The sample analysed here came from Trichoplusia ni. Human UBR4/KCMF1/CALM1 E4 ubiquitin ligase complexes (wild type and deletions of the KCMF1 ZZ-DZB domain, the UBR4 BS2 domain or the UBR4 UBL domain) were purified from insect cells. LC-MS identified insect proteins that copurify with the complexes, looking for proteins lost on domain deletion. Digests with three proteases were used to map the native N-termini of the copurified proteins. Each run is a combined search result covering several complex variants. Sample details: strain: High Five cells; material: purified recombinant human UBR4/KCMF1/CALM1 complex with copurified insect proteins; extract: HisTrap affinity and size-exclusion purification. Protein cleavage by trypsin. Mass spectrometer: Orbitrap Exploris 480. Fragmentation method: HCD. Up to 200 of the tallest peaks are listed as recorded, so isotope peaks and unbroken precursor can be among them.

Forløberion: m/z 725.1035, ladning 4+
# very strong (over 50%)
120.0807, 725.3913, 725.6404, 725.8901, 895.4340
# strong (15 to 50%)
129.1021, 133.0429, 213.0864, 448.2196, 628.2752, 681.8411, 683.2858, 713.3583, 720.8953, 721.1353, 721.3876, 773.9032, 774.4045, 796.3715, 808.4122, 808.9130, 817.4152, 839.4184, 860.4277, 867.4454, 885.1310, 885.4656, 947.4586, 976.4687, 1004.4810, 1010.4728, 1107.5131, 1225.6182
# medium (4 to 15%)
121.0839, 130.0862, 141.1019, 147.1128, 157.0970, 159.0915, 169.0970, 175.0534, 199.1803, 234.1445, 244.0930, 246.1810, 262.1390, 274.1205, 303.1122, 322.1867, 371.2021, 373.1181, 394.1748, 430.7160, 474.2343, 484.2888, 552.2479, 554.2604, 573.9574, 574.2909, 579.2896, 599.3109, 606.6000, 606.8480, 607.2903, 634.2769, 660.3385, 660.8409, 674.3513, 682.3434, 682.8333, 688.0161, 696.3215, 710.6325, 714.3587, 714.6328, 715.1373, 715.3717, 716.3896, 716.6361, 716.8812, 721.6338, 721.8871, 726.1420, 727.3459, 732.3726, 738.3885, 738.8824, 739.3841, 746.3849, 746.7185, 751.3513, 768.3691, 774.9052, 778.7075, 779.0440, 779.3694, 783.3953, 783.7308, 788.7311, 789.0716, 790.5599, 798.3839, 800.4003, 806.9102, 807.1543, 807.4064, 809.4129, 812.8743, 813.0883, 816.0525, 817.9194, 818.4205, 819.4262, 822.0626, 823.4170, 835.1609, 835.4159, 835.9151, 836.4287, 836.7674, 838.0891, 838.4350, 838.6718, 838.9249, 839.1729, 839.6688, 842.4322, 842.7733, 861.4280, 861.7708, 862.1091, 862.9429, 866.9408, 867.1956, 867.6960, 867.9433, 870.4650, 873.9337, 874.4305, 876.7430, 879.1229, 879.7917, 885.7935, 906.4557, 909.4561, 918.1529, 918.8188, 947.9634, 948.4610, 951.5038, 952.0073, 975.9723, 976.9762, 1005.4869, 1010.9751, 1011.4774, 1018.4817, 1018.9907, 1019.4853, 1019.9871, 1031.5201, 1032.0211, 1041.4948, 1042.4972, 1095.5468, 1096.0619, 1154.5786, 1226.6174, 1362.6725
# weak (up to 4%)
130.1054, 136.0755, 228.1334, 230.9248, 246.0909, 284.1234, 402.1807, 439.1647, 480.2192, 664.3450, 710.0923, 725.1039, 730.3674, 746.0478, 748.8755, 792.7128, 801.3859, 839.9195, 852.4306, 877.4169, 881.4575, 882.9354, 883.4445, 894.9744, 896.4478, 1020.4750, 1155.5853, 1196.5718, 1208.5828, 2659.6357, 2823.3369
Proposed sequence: (carb)-LINERDEQIAHLASMEGSFNDLHSK (strong)
PTMs: carbamylation on the N-terminus
Calculated mass: 2896.3774 Da
Mass error: +2.6 ppm
Cleavages seen: 19 of 24
Observed mass: 2896.385 Da
Residues whose order the peaks leave open: N3-Q8
Labelled peaks:
* 895.4340 = b7-H2O
* 120.0807 = immonium F
* 129.1021 = a1
* 713.3583 = y6
* 681.8411 = b11^2+
* 773.9032 = b13^2+
* 808.9130 = b14-H2O^2+ M+1
* 808.4122 = b14-H2O^2+
* 817.4152 = b14^2+
* 448.2196 = b7-H2O^2+
* 860.4277 = y7
* 1004.4810 = y9
* 1010.4728 = b18-H2O^2+
* 1225.6182 = b10
* 947.4586 = y8
* 774.4045 = b13^2+ M+1
* 147.1128 = y1
* 738.3885 = b12^2+
* 1010.9751 = b18-H2O^2+ M+1
* 1005.4869 = y9 M+1
* 599.3109 = y5
* 371.2021 = y3
* 817.9194 = b14^2+ M+1
* 873.9337 = b15-H2O^2+
* 682.3434 = b11^2+ M+1
* 714.3587 = y6 M+1
* 234.1445 = y2
* 130.0862 = y1-NH3
* 874.4305 = b15-H2O^2+ M+1
* 1226.6174 = b10 M+1
* 157.0970 = b1
* 809.4129 = b14-H2O^2+ M+2
* 1041.4948 = b8
* 861.4280 = y7 M+1
* 948.4610 = y8 M+1
* 1011.4774 = b18-H2O^2+ M+2
* 484.2888 = y4
* 474.2343 = y8^2+
* 975.9723 = b17^2+
* 430.7160 = y7^2+
* 774.9052 = b13^2+ M+2
* 1154.5786 = b9
* 876.7430 = y23^3+
* 1042.4972 = b8 M+1
* 121.0839 = immonium F M+1
* 768.3691 = y14^2+
* 818.4205 = b14^2+ M+2
* 244.0930 = int(NE)
* 1362.6725 = b11
* 322.1867 = int(IAH)
* 1208.5828 = b10-NH3
* 883.4445 = b15^2+ M+1
* 725.1039 = p^4+
* 130.1054 = a1 M+1
* 882.9354 = b15^2+
* 1155.5853 = b9 M+1
* 228.1334 = int(IN)
* 480.2192 = int(NDLH)